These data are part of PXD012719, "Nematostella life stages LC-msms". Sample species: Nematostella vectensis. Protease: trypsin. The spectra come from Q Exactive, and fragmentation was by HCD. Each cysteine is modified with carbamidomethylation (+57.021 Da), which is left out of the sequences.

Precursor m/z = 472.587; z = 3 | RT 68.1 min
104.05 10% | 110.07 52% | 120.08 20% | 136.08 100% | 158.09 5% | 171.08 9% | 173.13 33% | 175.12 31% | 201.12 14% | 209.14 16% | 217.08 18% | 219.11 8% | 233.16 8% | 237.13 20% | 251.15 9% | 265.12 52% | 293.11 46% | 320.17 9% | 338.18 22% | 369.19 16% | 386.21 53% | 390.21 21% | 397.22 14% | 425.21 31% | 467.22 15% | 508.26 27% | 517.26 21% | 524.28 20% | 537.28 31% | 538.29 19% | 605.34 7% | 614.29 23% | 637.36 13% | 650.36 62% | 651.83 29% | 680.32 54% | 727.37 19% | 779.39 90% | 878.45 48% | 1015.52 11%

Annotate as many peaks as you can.
y1 175.12 | y3 386.21 | y4 517.26 | y5 680.32 | y6 779.39 | y7 878.45 | y8 1015.52 | y8^2 508.26 | y11^2 651.83 | b2 201.12 | b6 637.36 | y1-NH3 158.09 | y3-NH3 369.19 | a2 173.13 | int. HV-CO 209.14 | int. HV 237.13 | int. LH 251.15 | int. SLH-H2O 320.17 | int. SLH 338.18 | int. SSLH 425.21 | immonium M 104.05 | immonium H 110.07 | immonium Y 136.08

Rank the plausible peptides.
LSSLHVVYMPNR (prob. 99%)

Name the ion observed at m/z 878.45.
m/z 878.45 is y7: the last 7 residues (VVYMPNR), charge 1+.

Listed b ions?
b2 and b6.

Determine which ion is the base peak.
m/z 136.08 is immonium Y: the immonium ion of tyrosine.